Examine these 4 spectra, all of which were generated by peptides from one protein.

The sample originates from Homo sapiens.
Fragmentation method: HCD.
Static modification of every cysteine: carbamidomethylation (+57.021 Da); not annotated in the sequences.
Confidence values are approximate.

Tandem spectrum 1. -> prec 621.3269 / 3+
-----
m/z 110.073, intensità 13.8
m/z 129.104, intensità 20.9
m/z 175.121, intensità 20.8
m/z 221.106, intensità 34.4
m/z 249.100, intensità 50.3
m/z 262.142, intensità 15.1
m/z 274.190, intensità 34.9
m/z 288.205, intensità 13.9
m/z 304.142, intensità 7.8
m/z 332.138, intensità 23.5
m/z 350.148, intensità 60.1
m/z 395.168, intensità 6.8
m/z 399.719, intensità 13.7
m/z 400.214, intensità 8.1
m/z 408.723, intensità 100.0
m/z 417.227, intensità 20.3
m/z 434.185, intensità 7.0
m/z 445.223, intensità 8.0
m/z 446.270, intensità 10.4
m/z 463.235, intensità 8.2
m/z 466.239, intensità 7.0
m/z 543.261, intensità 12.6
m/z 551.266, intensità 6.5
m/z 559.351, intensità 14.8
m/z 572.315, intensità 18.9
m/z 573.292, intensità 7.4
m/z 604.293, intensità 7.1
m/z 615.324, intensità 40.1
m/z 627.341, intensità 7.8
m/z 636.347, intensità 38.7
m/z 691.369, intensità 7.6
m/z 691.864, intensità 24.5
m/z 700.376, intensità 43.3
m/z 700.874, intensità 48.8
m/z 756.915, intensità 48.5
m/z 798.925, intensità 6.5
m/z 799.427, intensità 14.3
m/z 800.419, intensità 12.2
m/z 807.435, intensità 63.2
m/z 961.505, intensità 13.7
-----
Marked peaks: 110.073 is Imm-H; 175.121 is y1; 221.106 is a2; 249.100 is b2; 274.190 is y2; 332.138 is b3-H2O; 350.148 is b3; 399.719 is y6-H2O++; 400.214 is y6-NH3++; 408.723 is y6++; 445.223 is b4-H2O; 463.235 is b4; 466.239 is y7++; 572.315 is y9++; 573.292 is b5-H2O; 615.324 is p-H2O+++; 627.341 is y10-H2O++; 636.347 is y10++; 691.369 is y11-H2O++; 691.864 is y11-NH3++; 700.376 is y11++; 700.874 is y11++ iso1; 756.915 is y12++; 798.925 is y13-NH3++; 800.419 is b7-H2O; 807.435 is y13++
Suggested sequence: [Gln->pyro-Glu]-QHTLQQVLDQREEVR, probability 99%

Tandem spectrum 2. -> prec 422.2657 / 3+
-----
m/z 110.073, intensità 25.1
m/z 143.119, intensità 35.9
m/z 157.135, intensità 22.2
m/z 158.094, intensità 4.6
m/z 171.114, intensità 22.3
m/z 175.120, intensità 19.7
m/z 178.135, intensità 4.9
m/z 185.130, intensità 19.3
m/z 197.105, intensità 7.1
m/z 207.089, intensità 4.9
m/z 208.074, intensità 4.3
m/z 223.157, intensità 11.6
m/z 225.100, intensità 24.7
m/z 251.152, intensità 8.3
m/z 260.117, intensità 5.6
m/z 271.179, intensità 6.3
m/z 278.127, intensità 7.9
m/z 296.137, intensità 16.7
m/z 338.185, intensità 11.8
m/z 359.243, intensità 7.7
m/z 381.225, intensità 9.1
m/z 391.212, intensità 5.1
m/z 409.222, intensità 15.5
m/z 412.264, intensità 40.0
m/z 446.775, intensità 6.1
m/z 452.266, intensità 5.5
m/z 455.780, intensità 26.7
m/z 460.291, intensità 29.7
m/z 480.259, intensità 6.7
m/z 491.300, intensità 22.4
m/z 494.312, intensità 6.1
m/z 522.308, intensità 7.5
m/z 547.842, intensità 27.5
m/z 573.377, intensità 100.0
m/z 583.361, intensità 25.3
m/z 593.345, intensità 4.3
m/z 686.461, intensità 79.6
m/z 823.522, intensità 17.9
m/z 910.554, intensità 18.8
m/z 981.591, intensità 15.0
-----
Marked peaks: 110.073 is Imm-H; 143.119 is a2; 157.135 is int AL-CO; 158.094 is y1-NH3; 171.114 is b2; 175.120 is y1; 185.130 is int AL; 197.105 is int SH-CO; 207.089 is int SH-H2O; 223.157 is int HI-CO; 225.100 is int SH; 251.152 is int HI; 271.179 is y2-NH3; 278.127 is int ASH-H2O; 296.137 is int ASH; 338.185 is int SHI; 359.243 is y3; 409.222 is int LASH; 412.264 is y7++; 446.775 is y8-H2O++; 455.780 is y8++; 460.291 is y4; 491.300 is y9++; 547.842 is y10++; 573.377 is y5; 583.361 is y11++; 686.461 is y6; 823.522 is y7; 910.554 is y8; 981.591 is y9
Suggested sequence: VALASHILTALR, probability 99%

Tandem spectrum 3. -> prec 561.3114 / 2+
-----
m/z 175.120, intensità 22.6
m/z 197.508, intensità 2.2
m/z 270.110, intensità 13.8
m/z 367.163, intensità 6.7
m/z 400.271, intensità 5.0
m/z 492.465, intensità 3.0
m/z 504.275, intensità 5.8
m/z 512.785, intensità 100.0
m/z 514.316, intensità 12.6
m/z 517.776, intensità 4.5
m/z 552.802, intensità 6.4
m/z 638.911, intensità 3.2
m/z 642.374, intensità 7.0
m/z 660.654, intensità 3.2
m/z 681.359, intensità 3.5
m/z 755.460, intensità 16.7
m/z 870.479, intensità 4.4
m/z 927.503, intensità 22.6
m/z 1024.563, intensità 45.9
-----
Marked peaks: 175.120 is y1; 270.110 is int PGD; 367.163 is b4; 400.271 is y3; 504.275 is y9-NH3++; 512.785 is y9++; 514.316 is y4; 552.802 is p-NH3++; 642.374 is y5; 755.460 is y6; 870.479 is y7; 927.503 is y8; 1024.563 is y9
Suggested sequence: PPGDLQNPKR, probability 99%

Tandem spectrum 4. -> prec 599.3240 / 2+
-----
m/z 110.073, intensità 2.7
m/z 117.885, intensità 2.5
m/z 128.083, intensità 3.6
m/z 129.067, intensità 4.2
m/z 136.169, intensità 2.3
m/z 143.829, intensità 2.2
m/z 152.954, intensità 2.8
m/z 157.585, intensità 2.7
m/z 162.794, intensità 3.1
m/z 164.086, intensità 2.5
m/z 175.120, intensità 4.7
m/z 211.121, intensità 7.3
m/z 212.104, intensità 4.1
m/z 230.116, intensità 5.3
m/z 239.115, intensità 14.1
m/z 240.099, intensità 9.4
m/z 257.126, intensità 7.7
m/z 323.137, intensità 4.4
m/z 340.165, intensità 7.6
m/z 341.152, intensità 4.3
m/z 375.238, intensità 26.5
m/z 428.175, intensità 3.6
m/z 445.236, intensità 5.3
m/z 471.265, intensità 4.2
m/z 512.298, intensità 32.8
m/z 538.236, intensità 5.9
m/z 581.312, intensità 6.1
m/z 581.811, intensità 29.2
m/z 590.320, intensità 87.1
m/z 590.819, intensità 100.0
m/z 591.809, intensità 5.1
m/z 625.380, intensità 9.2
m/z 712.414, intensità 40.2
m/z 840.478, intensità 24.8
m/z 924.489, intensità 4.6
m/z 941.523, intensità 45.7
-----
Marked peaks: 110.073 is Imm-H; 175.120 is y1; 212.104 is int QT-H2O; 230.116 is int QT; 239.115 is b2-H2O; 240.099 is b2-NH3; 257.126 is b2; 340.165 is b3-H2O; 341.152 is b3-NH3; 375.238 is y3; 471.265 is y8++; 512.298 is y4; 590.320 is p-H2O++; 590.819 is p-H2O++ iso1; 625.380 is y5; 712.414 is y6; 840.478 is y7; 924.489 is y8-NH3; 941.523 is y8
Suggested sequence: QQTQSLHSLR, probability 99%

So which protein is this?
DNA fragmentation factor subunit alpha (DFFA, O00273).

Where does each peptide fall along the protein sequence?
QHTLQQVLDQREEVR (172-186), VALASHILTALR (235-246), QQTQSLHSLR (298-307), PPGDLQNPKR (316-325).

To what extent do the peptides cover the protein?
47 of its 331 residues (14%).